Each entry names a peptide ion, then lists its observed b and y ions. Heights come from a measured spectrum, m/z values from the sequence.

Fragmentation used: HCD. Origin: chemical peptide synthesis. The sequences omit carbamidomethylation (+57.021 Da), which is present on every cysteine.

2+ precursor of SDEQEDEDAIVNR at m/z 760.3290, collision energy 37
<peaks>
175.119/360 (y1)
203.066/589 (b2)
289.162/440 (y2)
332.109/280 (b3)
388.230/789 (y3)
460.167/80 (b4)
501.314/340 (y4)
572.352/999 (y5)
589.210/40 (b5)
687.378/519 (y6)
704.237/20 (b6)
816.421/539 (y7)
931.448/779 (y8)
948.307/10 (b8)
1060.491/679 (y9)
1188.549/130 (y10)
1317.592/30 (y11)
</peaks>

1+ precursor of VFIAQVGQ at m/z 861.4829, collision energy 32
<peaks>
147.076/250 (y1)
204.098/210 (y2)
247.144/999 (b2)
303.166/240 (y3)
360.228/639 (b3)
431.265/320 (b4)
502.262/100 (y5)
559.324/410 (b5)
658.392/120 (b6)
</peaks>

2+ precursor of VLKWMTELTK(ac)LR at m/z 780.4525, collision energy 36
<peaks>
175.119/180 (y1)
213.160/60 (b2)
288.203/30 (y2)
341.255/10 (b3)
458.309/20 (y3)
527.334/200 (b4)
559.356/130 (y4)
658.375/20 (b5)
672.440/210 (y5)
674.376/100 (y10++)
801.483/130 (y6)
902.531/490 (y7)
1033.571/909 (y8)
1219.650/999 (y9)
1347.745/130 (y10)
</peaks>

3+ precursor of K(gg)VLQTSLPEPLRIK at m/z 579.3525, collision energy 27
<peaks>
147.113/10 (y1)
313.721/110 (y5++)
342.214/60 (b2)
342.706/10 (b5++)
386.222/40 (b6++)
426.769/999 (y7++)
442.764/20 (b7++)
455.298/40 (b3)
483.311/90 (y8++)
491.290/10 (b8++)
526.827/10 (y9++)
577.351/40 (y10++)
583.356/40 (b4)
626.435/480 (y5)
641.380/50 (y11++)
684.404/40 (b5)
697.922/250 (y12++)
738.930/10 (b12++)
747.456/40 (y13++)
755.477/80 (y6)
771.436/280 (b6)
795.472/10 (b13++)
852.530/849 (y7)
884.520/320 (b7)
965.614/20 (y8)
1052.646/10 (y9)
1110.615/20 (b9)
</peaks>

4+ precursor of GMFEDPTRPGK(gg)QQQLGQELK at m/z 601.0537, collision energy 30
<peaks>
147.113/120 (y1)
189.069/230 (b2)
260.197/130 (y2)
336.138/40 (b3)
389.239/40 (y3)
517.298/30 (y4)
574.320/320 (y5)
608.003/360 (y15+++)
646.345/150 (y16+++)
657.362/60 (y10++)
687.404/240 (y6)
689.359/90 (y17+++)
734.399/310 (y12++)
738.382/180 (y18+++)
812.450/90 (y13++)
815.462/140 (y7)
862.974/100 (y14++)
911.500/999 (y15++)
943.521/70 (y8)
969.014/599 (y16++)
1033.535/170 (y17++)
1071.579/40 (y9)
</peaks>

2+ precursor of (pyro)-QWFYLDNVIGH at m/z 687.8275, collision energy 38
<peaks>
156.077/629 (y1)
213.098/999 (y2)
298.119/270 (b2)
326.182/480 (y3)
425.251/70 (y4)
445.187/340 (b3)
539.294/90 (y5)
608.250/30 (b4)
654.321/180 (y6)
767.405/130 (y7)
930.468/40 (y8)
</peaks>

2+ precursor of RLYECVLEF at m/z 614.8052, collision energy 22
<peaks>
166.086/470 (y1)
295.129/250 (y2)
361.668/60 (b5++)
408.213/100 (y3)
411.202/230 (b6++)
433.256/50 (b3)
467.744/330 (b7++)
532.266/270 (b8++)
562.298/60 (b4)
722.329/150 (b5)
821.397/859 (b6)
934.482/999 (b7)
1063.524/599 (b8)
</peaks>

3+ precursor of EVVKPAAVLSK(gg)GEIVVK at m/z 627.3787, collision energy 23
<peaks>
147.113/320 (y1)
229.118/130 (b2)
246.181/260 (y2)
328.187/60 (b3)
345.250/150 (y3)
397.742/80 (b8++)
443.771/190 (y7++)
454.284/130 (b9++)
456.282/30 (b4)
458.334/100 (y4)
487.287/779 (y8++)
497.800/50 (b10++)
543.830/759 (y9++)
587.376/70 (y5)
593.364/80 (y10++)
618.869/160 (b11++)
644.398/999 (y6)
695.409/230 (b7)
711.901/50 (b13++)
712.927/270 (y13++)
768.443/110 (b14++)
776.975/120 (y14++)
794.477/809 (b8)
817.977/280 (b15++)
826.509/240 (y15++)
867.512/320 (b16++)
886.536/270 (y7)
907.561/410 (b9)
973.568/709 (y8)
994.593/130 (b10)
1086.652/160 (y9)
</peaks>

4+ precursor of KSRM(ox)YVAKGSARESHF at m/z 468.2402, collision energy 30
<peaks>
166.086/999 (y1)
303.145/83 (y2)
340.174/42 (y9+++)
341.671/83 (b5++)
363.853/83 (y10+++)
390.177/83 (y3)
391.205/250 (b6++)
426.723/83 (b7++)
445.709/583 (y8++)
490.771/83 (b8++)
509.757/500 (y9++)
523.272/125 (b14+++)
545.275/999 (y10++)
552.275/42 (y14+++)
568.958/583 (b15+++)
581.286/749 (y15+++)
594.810/125 (y11++)
784.404/42 (b14++)
890.411/208 (y8)
</peaks>

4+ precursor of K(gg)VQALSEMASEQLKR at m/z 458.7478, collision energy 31
<peaks>
175.119/290 (y1)
235.640/90 (b3++)
303.214/120 (y2)
342.214/160 (b2)
371.216/30 (b6++)
380.719/350 (y6++)
416.238/759 (y7++)
416.298/140 (y3)
431.227/50 (y11+++)
435.738/60 (b7++)
470.272/280 (b3)
481.758/829 (y8++)
541.309/889 (b4)
544.357/220 (y4)
546.279/300 (y9++)
589.795/999 (y10++)
646.337/150 (y11++)
654.393/200 (b5)
673.399/230 (y5)
681.856/100 (y12++)
741.425/70 (b6)
760.431/689 (y6)
831.468/639 (y7)
870.468/40 (b7)
962.509/290 (y8)
</peaks>

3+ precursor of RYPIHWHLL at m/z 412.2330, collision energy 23
<peaks>
132.102/120 (y1)
209.116/30 (b3++)
245.186/100 (y2)
320.172/160 (b2)
334.187/100 (b5++)
353.195/100 (y5++)
382.245/40 (y3)
417.224/20 (b3)
427.227/60 (b6++)
495.756/999 (b7++)
530.309/280 (b4)
552.299/250 (b8++)
568.324/130 (y4)
667.367/70 (b5)
705.383/110 (y5)
853.447/140 (b6)
</peaks>

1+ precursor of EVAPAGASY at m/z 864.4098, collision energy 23
<peaks>
300.155/10 (b3)
468.245/40 (b5)
525.267/60 (b6)
565.262/999 (y6)
596.304/250 (b7)
636.299/260 (y7)
683.336/100 (b8)
</peaks>

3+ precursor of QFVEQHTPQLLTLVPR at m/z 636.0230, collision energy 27
<peaks>
175.119/30 (y1)
272.172/140 (y2)
276.134/110 (b2)
293.190/40 (y5++)
349.732/20 (y6++)
371.240/200 (y3)
375.203/50 (b3)
435.709/20 (b7++)
470.303/10 (y8++)
484.235/110 (b8++)
484.324/320 (y4)
504.245/20 (b4)
518.829/350 (y9++)
548.265/90 (b9++)
569.353/50 (y10++)
585.372/999 (y5)
604.807/60 (b10++)
637.883/50 (y11++)
661.349/40 (b11++)
698.456/529 (y6)
701.912/40 (y12++)
766.433/100 (y13++)
769.363/10 (b6)
811.540/260 (y7)
815.967/280 (y14++)
870.410/40 (b7)
889.502/70 (y15++)
939.599/40 (y8)
967.463/20 (b8)
1036.651/340 (y9)
1095.522/10 (b9)
1137.699/50 (y10)
1208.606/10 (b10)
</peaks>